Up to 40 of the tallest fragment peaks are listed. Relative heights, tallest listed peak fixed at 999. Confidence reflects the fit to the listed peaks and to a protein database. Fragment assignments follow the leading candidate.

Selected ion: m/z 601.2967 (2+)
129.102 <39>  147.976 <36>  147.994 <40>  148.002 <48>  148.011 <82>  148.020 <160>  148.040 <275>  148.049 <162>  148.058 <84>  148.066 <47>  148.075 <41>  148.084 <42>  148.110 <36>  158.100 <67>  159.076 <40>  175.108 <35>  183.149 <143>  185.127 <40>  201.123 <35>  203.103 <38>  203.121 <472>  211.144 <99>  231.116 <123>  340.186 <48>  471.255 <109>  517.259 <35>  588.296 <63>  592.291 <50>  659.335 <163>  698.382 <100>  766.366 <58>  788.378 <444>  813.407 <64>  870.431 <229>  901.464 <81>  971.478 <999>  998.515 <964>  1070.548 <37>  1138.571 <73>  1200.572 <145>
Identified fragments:
185.127,y1
471.255,y4
698.382,y6
813.407,y7
870.431,y8
971.478,y9
1070.548,y10
231.116,b2
340.186,y3-NH3
203.121,a2
592.291,parent-H2O++
Sequence: MVTGDNINTAR(+10) (99%)
Modified residues: a heavy SILAC label on R11
Theoretical neutral mass: 1200.5796 Da
Precursor mass error: -0.7 ppm
Share of listed intensity explained: 39%
Bond coverage: 7 of 10
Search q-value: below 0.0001

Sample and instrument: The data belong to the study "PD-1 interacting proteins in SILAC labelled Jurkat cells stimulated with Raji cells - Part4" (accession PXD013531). organism=Homo sapiens. Sample conditions: strain: Jurkat T cells with heavy-labelled Raji B cells; material: PD-1-OST affinity-purified complexes from cell lysate; extract: Strep-Tactin affinity purification. The sample was digested using trypsin. Instrument: Orbitrap Fusion Lumos. Fragment peaks have been charge-reduced to 1+ wherever their charge could be determined.